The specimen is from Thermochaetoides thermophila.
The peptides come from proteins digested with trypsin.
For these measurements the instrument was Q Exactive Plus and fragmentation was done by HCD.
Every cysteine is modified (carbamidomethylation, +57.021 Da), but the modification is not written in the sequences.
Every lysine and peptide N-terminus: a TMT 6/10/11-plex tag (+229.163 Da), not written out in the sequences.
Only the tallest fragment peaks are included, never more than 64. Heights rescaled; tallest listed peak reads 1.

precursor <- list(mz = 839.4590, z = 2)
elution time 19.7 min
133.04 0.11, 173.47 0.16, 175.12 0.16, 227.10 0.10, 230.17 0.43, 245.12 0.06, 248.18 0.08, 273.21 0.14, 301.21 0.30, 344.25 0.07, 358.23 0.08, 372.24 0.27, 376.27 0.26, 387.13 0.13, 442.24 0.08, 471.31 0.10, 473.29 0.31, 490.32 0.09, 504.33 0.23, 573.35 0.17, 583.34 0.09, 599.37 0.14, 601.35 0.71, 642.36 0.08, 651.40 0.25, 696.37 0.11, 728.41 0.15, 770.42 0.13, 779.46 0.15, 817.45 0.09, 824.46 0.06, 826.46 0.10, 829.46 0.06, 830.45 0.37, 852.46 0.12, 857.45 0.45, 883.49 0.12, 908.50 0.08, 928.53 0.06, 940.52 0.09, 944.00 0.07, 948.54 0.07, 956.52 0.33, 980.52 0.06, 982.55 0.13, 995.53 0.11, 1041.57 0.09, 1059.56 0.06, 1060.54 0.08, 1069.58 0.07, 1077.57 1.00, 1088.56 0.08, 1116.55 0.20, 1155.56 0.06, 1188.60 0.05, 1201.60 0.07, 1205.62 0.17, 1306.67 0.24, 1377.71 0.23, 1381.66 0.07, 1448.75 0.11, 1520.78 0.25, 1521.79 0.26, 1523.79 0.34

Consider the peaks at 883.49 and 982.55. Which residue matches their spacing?
Taking the difference yields 99.06, in agreement with valine (V), residue mass 99.07.

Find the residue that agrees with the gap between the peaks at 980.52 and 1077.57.
The gap is 97.05, which matches proline (P), residue mass 97.05.

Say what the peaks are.
175.12 y(1)+ +R
696.37 y(6)+
852.46 y(8)+ +GV
980.52 y(9)+ +Q
1077.57 y(10)+ +P
1205.62 y(11)+ +Q
1306.67 y(12)+ +T
1377.71 y(13)+ +A
301.21 b(1)+ +A
372.24 b(2)+ +A
473.29 b(3)+ +T
601.35 b(4)+ +Q
826.46 b(6)+ +PQ
883.49 b(7)+ +G
982.55 b(8)+ +V
1069.58 b(9)+ +S
245.12 y(2)-NH3+
1059.56 y(10)-H2O+
1060.54 y(10)-NH3+
1188.60 y(11)-NH3+
583.34 b(4)-H2O+
273.21 a(1)+
344.25 a(2)+
573.35 a(4)+
830.45 parent-H2O++
230.17 cleaved tag

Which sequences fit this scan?
AATQPQGVSFSLSR, probability 0.99